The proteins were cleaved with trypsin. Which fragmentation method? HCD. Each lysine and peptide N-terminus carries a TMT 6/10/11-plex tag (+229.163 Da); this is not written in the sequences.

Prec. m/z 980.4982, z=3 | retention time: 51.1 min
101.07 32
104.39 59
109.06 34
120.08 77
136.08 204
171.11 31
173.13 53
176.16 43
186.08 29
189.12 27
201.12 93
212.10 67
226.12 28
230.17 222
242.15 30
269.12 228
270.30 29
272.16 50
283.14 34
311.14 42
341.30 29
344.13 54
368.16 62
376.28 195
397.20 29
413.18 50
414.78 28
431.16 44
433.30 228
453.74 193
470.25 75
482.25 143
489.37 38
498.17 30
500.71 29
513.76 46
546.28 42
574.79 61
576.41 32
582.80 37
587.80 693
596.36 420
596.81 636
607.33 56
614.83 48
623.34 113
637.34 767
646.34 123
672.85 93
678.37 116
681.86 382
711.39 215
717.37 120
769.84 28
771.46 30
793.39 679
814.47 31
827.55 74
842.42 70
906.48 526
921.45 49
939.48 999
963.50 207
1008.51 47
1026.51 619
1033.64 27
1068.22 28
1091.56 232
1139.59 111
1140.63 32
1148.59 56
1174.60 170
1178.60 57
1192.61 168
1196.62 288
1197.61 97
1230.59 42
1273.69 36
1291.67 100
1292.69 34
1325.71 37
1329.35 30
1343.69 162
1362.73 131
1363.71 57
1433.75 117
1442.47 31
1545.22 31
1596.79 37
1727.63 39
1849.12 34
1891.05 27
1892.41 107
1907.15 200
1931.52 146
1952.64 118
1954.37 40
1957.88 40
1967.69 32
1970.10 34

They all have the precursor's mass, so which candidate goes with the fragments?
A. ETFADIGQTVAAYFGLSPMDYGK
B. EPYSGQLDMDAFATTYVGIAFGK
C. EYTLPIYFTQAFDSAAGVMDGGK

Best fit: A

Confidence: 90%
Peaks accounted for:
imm. Q	101.07
imm. F	120.08
imm. Y	136.08
internal IG	171.11
internal TV-28	173.13
internal TV	201.12
whole tag	230.17
internal VAA	242.15
internal TVA	272.16
internal PMD	344.13
internal YFG	368.16
y1	376.28
internal SPMD	431.16
y2	433.30
y6^2+	470.25
y7^2+	513.76
y3	596.36
b3	607.33
b4	678.37
y4	711.39
b5	793.39
y5	842.42
b6	906.48
y6	939.48
b7	963.50
y7-18	1008.51
y7	1026.51
b8	1091.56
y8	1139.59
b9-18	1174.60
y9-18	1178.60
b9	1192.61
y9	1196.62
b10	1291.67
y10	1343.69
b11	1362.73
b12	1433.75